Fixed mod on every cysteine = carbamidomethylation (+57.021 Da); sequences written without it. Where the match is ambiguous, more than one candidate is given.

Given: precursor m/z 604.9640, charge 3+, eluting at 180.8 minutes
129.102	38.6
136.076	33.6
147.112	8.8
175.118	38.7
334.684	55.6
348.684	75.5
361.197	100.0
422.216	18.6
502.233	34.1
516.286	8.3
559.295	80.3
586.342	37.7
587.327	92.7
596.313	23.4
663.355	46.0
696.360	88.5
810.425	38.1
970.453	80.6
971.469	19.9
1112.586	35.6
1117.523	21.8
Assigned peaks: y1 (175.118); y5 (516.286); y6 (663.355); y7 (810.425); y8 (970.453); y9 (1117.523); b5 (559.295); b6 (696.360); b6(2+) (348.684); b7(2+) (422.216); b8(2+) (502.233)
Peptide call: RGLMTHFCFFNLGGR
Confidence in the match: 99%
PTMs: only the fixed ones
Elemental formula: C81H121N25O19S2
Calculated monoisotopic mass: 1811.8712 Da
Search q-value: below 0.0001
Protein match: tRNA sulfurtransferase (thiI, Q88CY4)
Taxon: Pseudomonas putida

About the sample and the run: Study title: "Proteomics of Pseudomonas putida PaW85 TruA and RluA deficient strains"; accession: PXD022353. Sample: Pseudomonas putida KT2440. Enzyme: trypsin. Analysis was carried out on LTQ Orbitrap XL.